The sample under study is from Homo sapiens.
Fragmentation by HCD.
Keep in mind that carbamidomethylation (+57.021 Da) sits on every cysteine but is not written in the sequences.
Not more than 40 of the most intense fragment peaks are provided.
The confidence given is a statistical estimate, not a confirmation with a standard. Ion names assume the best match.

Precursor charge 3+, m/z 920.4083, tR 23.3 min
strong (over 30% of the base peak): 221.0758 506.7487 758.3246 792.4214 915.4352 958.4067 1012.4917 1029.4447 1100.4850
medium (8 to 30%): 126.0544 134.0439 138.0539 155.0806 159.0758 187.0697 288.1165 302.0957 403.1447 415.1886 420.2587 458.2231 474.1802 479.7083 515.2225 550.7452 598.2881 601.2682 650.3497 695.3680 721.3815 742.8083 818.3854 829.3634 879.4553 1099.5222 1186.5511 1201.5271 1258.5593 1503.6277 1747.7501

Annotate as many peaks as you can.
134.0439  y1
221.0758  y2
818.3854  y8
915.4352  y9
458.2231  y9^2
1012.4917  y10
506.7487  y10^2
1099.5222  y11
1186.5511  y12
758.3246  b6
829.3634  b7
415.1886  b7^2
958.4067  b8
479.7083  b8^2
1029.4447  b9
515.2225  b9^2
1100.4850  b10
550.7452  b10^2
1201.5271  b11
601.2682  b11^2
1258.5593  b12
474.1802  y5-H2O
742.8083  b14-H2O^2
159.0758  int. TG
187.0697  int. GE
288.1165  int. TGE
302.0957  int. GED
403.1447  int. TGED
420.2587  int. PPPK
650.3497  int. PPPKTE

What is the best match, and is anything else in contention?
(ac)-SDEREVAEAATGEDASSPPPKTEAASD
ID confidence: 99%

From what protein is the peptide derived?
Synaptic vesicle membrane protein VAT-1 homolog (VAT1, Q99536), residues 2 to 28.

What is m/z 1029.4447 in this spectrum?
m/z 1029.4447 is assigned as b9, that is, the first 9 residues (SDEREVAEA), charge 1+.